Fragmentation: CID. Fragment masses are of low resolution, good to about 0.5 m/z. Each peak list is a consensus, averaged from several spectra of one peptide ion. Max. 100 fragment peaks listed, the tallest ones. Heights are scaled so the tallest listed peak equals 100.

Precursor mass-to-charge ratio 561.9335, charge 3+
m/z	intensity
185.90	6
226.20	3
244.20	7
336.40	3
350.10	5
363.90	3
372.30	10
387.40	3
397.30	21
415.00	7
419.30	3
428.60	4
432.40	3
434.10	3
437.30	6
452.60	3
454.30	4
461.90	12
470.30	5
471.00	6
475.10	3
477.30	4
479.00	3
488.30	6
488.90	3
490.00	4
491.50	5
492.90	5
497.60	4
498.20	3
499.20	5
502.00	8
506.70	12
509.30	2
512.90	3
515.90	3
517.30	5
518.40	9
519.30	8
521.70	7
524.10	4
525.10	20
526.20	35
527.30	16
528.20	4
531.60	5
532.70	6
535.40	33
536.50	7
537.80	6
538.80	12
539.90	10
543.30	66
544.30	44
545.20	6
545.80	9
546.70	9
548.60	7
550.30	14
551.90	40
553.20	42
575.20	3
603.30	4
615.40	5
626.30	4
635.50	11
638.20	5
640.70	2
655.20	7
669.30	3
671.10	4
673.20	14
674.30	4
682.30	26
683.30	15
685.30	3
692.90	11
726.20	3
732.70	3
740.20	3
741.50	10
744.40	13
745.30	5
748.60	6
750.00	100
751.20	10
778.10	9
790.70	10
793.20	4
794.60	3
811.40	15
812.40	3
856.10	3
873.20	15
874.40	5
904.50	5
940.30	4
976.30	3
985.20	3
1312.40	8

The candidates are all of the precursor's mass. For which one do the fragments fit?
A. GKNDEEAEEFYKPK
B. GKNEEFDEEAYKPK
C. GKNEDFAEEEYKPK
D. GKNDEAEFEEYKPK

Candidate A.

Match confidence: 99%
Assigned peaks: y2 244.20, y3 372.30, y4 535.40, y5 682.30, y6 811.40, y8^2 506.70, y10^2 635.50, y11^2 692.90, y12^2 750.00, y13^3 543.30, b6 673.20, b7 744.40, b8 873.20, b8^2 437.30, b10^2 575.20, b11 1312.40, y2-H2O 226.20, y4-NH3 518.40, y7-H2O^2 461.90, b5-H2O 526.20, b4-H2O or y6-H2O^2 397.30, b5-H2O 13C 527.30, y4 13C 536.50, b6 13C 674.30, y5 13C 683.30, b7 13C 745.30, y6 13C 812.40